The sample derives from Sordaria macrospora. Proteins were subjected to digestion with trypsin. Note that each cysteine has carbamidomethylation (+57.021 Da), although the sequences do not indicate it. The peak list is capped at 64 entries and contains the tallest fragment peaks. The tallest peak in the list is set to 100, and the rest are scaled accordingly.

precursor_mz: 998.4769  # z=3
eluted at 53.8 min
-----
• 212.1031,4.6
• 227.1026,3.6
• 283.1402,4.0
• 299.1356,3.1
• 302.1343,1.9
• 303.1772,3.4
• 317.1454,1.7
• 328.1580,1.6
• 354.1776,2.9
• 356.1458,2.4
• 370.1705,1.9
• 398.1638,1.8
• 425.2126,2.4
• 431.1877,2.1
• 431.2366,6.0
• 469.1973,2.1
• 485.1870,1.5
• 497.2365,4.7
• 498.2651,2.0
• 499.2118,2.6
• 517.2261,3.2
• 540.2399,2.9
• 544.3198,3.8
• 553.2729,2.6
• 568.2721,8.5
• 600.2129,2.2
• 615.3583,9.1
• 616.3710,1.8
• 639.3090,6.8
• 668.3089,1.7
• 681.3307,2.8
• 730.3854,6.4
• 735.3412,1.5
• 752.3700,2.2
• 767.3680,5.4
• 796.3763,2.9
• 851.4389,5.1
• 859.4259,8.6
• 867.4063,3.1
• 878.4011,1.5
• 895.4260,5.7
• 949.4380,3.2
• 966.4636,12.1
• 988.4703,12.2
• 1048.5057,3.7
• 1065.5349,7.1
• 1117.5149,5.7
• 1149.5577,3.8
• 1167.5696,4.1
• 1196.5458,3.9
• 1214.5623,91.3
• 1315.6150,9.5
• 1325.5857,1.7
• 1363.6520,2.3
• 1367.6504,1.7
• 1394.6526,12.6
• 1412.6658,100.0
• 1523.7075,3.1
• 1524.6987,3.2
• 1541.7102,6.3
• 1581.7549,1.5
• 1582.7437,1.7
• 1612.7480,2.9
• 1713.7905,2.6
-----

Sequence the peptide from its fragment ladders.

With a charge of 3+, the precursor at m/z 998.4769 amounts to 2992.409 Da as a neutral molecule.

y series (read from the C-terminus; start 19.018, water plus a proton):
y2 303.1772: +284.1594 = a gap that could be Q + R
y3 431.2366: +128.0594 = Q
y4 544.3198: +113.0832 = L/I
y5 615.3583: +71.0385 = A
y6 730.3854: +115.0271 = D
y7 859.4259: +129.0405 = E
y8 988.4703: +129.0444 = E
y9 1117.5149: +129.0446 = E
y10 1214.5623: +97.0474 = P
y11 1315.6150: +101.0527 = T
y12 1412.6658: +97.0508 = P
y13 1541.7102: +129.0444 = E
y14 1612.7480: +71.0378 = A
y15 1713.7905: +101.0425 = T
MH+ - last y ion: 1279.63 = unidentified residues

b ions, from the N-terminus, starting at a proton (1.007):
b 497.2365: +496.2292 = unidentified residues
b 568.2721: +71.0356 = A
b 639.3090: +71.0369 = A
b 767.3680: +128.0590 = Q
b 895.4260: +128.0580 = Q
b 966.4636: +71.0376 = A
b 1065.5349: +99.0713 = V
b 1581.7549: +516.2200 = unidentified residues

Given the precursor mass, the b ion at 1065.5349 and the y ion at 1713.7905 break bonds that are 215.10 apart: a gap that could be N + T, or Q + S

Result: <496.2292>AAQQAV<215.10>TAEPTPEEEDALQ<284.1594>, incomplete where a mass is shown. Read L as L or I.

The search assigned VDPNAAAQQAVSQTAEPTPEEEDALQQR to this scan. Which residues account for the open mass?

496.2292: VDPNA, 496.228 by calculation
215.10: SQ, 215.091 by calculation
284.1594: QR, 284.160 by calculation
Total: 2992.401 Da calculated, 2992.409 Da from the precursor.

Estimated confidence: 99%
Labelled peaks: {"int(PN)": 212.1031, "int(EP)": 227.1026, "int(PNA)": 283.1402, "int(SQT-18)": 299.1356, "int(TAE)": 302.1343, "y2": 303.1772, "int(SQT)": 317.1454, "int(PNAA)": 354.1776, "int(PEE)": 356.1458, "int(PNAAA)": 425.2126, "y3": 431.2366, "int(PEEE)": 485.1870, "b5": 497.2365, "y4": 544.3198, "int(PNAAAQ)": 553.2729, "b6": 568.2721, "int(PEEED)": 600.2129, "y5": 615.3583, "b7": 639.3090, "y6": 730.3854, "b8": 767.3680, "y7": 859.4259, "b9-17": 878.4011, "b9": 895.4260, "b10-17": 949.4380, "b10": 966.4636, "y8": 988.4703, "b11-17": 1048.5057, "b11": 1065.5349, "y9": 1117.5149, "y10-18": 1196.5458, "y10": 1214.5623, "y11": 1315.6150, "b14-18": 1363.6520, "y12-18": 1394.6526, "y12": 1412.6658, "y13-18": 1523.7075, "y13-18 13C": 1524.6987, "y13": 1541.7102, "b16": 1581.7549, "y14": 1612.7480, "y15": 1713.7905}